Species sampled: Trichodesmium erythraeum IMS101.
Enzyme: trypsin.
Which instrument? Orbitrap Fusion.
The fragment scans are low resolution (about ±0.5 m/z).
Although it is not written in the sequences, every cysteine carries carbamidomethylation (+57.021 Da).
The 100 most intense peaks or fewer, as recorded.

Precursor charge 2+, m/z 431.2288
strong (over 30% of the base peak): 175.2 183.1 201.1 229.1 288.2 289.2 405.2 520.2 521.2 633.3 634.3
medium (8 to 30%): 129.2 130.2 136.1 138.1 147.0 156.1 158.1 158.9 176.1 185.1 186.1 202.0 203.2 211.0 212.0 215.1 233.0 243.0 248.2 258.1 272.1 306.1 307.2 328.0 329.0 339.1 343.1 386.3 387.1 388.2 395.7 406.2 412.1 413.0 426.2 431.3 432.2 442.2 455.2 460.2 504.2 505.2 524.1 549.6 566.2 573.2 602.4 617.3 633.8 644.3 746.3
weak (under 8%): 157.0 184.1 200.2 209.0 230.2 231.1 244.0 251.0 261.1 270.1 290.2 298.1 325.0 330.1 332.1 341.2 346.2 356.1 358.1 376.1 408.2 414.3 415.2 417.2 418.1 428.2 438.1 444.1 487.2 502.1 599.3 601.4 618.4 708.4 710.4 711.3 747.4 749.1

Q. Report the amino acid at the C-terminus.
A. Arginine (R)

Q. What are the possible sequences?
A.
#1 EVLDVMR [0.99]

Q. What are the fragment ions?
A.
- y1, 175.2
- a2, 201.1
- b2-H2O, 211.0
- b2, 229.1
- y2-H2O, 288.2
- y2, 306.1
- y3, 405.2
- y3 13C, 406.2
- y4-H2O, 502.1
- y4, 520.2
- y4 13C, 521.2
- y5, 633.3